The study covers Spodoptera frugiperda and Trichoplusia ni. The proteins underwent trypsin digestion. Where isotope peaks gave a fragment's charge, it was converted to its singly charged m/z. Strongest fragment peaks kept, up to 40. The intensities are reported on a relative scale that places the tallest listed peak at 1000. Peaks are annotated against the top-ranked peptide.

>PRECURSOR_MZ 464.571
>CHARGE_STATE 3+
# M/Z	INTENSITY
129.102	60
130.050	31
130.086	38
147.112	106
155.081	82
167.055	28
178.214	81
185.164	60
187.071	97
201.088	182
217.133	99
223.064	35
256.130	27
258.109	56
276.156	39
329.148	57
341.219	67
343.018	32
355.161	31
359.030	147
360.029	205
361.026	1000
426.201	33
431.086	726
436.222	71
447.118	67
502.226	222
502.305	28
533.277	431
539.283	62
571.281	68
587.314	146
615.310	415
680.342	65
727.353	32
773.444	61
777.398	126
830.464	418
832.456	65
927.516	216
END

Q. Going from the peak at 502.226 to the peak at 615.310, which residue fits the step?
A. Peak-to-peak difference 113.084; matches leucine or isoleucine (L/I), residue mass 113.084.

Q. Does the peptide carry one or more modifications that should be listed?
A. No reportable modification.

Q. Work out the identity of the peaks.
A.
129.102  y1-H2O
130.086  y1-NH3
147.112  y1
256.130  PTG internal
436.222  y4
502.226  b4
533.277  y5
587.314  a5
615.310  b5
680.342  y6
777.398  y7

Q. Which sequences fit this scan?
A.
1. DRETLPFPTGMK [99%]

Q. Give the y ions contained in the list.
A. y1, y4, y5, y6 and y7.

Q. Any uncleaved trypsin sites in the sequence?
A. It contains 1, located after R2.

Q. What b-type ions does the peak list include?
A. b4 and b5.